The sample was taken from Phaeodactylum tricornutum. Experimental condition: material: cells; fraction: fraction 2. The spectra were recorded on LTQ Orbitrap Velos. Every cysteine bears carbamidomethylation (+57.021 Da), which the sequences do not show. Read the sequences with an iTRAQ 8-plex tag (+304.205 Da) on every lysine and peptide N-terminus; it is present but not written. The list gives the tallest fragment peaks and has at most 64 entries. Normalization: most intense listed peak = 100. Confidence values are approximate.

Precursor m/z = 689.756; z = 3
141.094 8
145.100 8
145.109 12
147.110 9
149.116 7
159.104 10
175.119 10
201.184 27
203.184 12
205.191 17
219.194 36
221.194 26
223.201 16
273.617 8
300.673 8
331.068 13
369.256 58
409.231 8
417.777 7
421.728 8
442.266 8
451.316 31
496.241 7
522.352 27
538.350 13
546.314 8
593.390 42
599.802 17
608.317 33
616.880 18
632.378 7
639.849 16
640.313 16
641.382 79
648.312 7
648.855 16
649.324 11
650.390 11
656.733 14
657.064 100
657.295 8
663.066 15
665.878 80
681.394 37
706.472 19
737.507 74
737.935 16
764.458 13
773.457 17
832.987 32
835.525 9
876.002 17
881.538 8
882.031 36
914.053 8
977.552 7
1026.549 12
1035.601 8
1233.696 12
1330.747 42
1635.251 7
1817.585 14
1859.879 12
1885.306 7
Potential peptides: {"KPPTAEEIAAK": "high"}
Modifications: only the fixed ones
Formula: C72[13C]21H159N22[15N]3O26
Calculated monoisotopic mass: 2066.2504 Da
Explained intensity: 39%
Bond coverage: 8 of 10
Residues whose order the peaks leave open: P3-T4, A5-E6
Interpreted peaks: 451.316 = y1+, 522.352 = y2+, 593.390 = y3+, 706.472 = y4+, 835.525 = y5+, 1035.601 = y7+, 1233.696 = y9+, 1330.747 = y10+, 665.878 = y10++, 737.507 = b1+, 369.256 = b1++, 616.880 = b6++, 681.394 = b7++, 737.935 = b8++, 773.457 = b9++, 764.458 = b9-H2O++, 496.241 = internal PPTAE